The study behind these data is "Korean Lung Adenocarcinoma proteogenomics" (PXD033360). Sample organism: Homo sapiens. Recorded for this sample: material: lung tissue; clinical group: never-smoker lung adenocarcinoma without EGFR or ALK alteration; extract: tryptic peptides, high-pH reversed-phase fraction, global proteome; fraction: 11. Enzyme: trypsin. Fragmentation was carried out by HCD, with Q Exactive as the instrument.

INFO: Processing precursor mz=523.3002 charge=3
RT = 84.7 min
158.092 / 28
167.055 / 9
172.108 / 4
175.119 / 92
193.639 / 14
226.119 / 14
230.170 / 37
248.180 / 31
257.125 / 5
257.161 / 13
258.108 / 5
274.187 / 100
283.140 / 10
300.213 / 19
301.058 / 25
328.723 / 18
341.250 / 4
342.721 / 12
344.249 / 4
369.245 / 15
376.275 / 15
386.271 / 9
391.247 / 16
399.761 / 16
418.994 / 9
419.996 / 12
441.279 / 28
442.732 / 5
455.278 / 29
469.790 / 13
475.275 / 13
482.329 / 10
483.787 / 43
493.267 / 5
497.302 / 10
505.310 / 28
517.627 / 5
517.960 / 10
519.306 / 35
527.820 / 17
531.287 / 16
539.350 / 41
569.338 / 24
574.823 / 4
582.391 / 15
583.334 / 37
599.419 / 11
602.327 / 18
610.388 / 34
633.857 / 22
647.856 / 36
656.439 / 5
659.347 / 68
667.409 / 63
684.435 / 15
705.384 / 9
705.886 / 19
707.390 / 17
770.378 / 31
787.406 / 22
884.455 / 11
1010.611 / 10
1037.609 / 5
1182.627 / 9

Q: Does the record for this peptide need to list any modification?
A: Yes. Modification(s): a TMT 6/10/11-plex tag on the N-terminus.

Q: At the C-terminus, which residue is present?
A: Arginine, symbol R.

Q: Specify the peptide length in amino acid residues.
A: Residues: 13.

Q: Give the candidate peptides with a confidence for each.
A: (+229.16)-RLGAGPQGAQEVR (0.99)

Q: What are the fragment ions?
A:
274.187 → y_2
175.119 → y_1
659.347 → y_6
667.409 → b_5-NH3
483.787 → b_8^2
539.350 → b_3-NH3
583.334 → b_10^2
230.170 → cleaved tag
647.856 → b_11^2
519.306 → b_9^2
610.388 → b_4-NH3
770.378 → y_7-NH3
455.278 → b_7^2
158.092 → y_1-NH3
787.406 → y_7
602.327 → y_5
391.247 → b_6^2
531.287 → y_4
684.435 → b_5
193.639 → b_1^2
226.119 → internal PQ
475.275 → b_8-NH3^2
257.161 → y_2-NH3
342.721 → b_5^2
884.455 → y_8
482.329 → b_2-NH3
283.140 → internal GPQ
517.960 → parent-NH3^3 M+1
1182.627 → y_12
386.271 → b_1
517.627 → parent-NH3^3
656.439 → a_5
257.125 → internal QGA
442.732 → y_8^2
1037.609 → b_9
258.108 → internal QE
574.823 → b_10-NH3^2